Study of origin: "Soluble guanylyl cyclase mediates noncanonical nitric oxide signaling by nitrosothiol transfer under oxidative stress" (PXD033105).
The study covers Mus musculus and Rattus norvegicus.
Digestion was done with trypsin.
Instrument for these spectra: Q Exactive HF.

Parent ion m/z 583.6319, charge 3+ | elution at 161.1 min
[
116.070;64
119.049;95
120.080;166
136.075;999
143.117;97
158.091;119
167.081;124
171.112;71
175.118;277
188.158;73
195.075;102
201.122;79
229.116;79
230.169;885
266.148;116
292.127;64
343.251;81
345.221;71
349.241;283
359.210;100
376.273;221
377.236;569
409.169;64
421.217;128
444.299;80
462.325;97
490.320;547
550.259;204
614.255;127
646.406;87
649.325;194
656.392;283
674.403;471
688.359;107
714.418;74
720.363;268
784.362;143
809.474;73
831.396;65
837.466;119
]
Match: (+229.16)-FLPSYQAVEYM(+15.99)R
Probability correct: 0.99
Other candidates: n/a
Chemical formula: C78[13C]4H122N17[15N]O22S; Error: -3.9 ppm; Explained intensity: 82%; Bond coverage: 7 of 11; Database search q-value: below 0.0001; Neutral mass: 1747.874 Da; Stretches of unproven order: P3-S4, A7-V8, E9-M11
What each peak is: imm. F = 120.080 | imm. Y = 136.075 | int(AV-CO) = 143.117 | y1-NH3 = 158.091 | int(AV) = 171.112 | y1 = 175.118 | int(VE-CO) = 201.122 | int(VE) = 229.116 | whole tag = 230.169 | int(YQ) = 292.127 | a1 = 349.241 | b1 = 377.236 | y3-CH4SO = 421.217 | a2 = 462.325 | b2 = 490.320 | y4-CH4SO = 550.259 | y4 = 614.255 | a4 = 646.406 | y5-CH4SO = 649.325 | b4-H2O = 656.392 | b4 = 674.403 | y6-CH4SO = 720.363 | y6 = 784.362 | a5 = 809.474 | b5 = 837.466